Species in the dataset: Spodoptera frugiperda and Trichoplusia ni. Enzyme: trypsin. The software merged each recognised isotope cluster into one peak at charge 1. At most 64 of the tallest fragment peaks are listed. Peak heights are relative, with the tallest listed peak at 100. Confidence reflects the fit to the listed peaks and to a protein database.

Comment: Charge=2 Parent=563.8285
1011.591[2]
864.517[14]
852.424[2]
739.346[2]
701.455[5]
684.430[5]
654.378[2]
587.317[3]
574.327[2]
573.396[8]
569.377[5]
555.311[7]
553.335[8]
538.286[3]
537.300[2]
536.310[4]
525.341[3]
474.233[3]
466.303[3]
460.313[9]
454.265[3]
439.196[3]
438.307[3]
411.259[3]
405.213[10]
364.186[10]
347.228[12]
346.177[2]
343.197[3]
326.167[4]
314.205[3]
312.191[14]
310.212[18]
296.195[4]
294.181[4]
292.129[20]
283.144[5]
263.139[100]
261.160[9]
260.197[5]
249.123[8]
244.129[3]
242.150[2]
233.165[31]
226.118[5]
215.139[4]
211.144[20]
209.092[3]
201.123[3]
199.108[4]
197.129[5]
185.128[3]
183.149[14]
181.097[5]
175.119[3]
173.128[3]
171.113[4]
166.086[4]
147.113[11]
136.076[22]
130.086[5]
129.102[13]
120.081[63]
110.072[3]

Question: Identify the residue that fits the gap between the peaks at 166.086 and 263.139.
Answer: Between the peaks lies a gap of 97.053, matching proline (P), for which the residue mass is 97.053.

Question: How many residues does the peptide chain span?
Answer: Peptide length = 10 residues.

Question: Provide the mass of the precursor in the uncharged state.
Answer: Evaluating 2 × (m/z − 1.00728) gives 1125.642 Da.

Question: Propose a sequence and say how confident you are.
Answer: DKPIVPITPF
Certainty: very strong, 99%

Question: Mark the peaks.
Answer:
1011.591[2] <?>
864.517[14] <b8>
852.424[2] <?>
739.346[2] <?>
701.455[5] <?>
684.430[5] <?>
654.378[2] <?>
587.317[3] <?>
574.327[2] <y5>
573.396[8] <?>
569.377[5] <?>
555.311[7] <p-NH3++>
553.335[8] <b5>
538.286[3] <?>
537.300[2] <?>
536.310[4] <b5-NH3>
525.341[3] <a5>
474.233[3] <?>
466.303[3] <?>
460.313[9] <?>
454.265[3] <b4>
439.196[3] <?>
438.307[3] <int KPIV>
411.259[3] <int VPIT>
405.213[10] <?>
364.186[10] <y3>
347.228[12] <?>
346.177[2] <y3-H2O>
343.197[3] <?>
326.167[4] <?>
314.205[3] <?>
312.191[14] <int PIT>
310.212[18] <int PIV>
296.195[4] <?>
294.181[4] <int PIT-H2O>
292.129[20] <?>
283.144[5] <?>
263.139[100] <y2>
261.160[9] <?>
260.197[5] <?>
249.123[8] <?>
244.129[3] <b2>
242.150[2] <?>
233.165[31] <?>
226.118[5] <b2-H2O>
215.139[4] <?>
211.144[20] <?>
209.092[3] <?>
201.123[3] <?>
199.108[4] <?>
197.129[5] <?>
185.128[3] <?>
183.149[14] <?>
181.097[5] <?>
175.119[3] <?>
173.128[3] <?>
171.113[4] <?>
166.086[4] <y1>
147.113[11] <?>
136.076[22] <?>
130.086[5] <?>
129.102[13] <?>
120.081[63] <imm F>
110.072[3] <?>

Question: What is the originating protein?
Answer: SFRICE_008929 (SFRICE_008929, A0A2H1WSJ7, Spodoptera frugiperda), residues 154 to 163; number of other genes with the same peptide: 1.

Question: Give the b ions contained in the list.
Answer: b2, b4, b5 and b8.

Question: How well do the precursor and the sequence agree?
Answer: That is an error of -0.8 ppm, since the calculated m/z is 563.8290.

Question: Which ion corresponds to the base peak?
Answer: The ion y2 accounts for m/z 263.139: the last 2 residues (PF), charge 1+.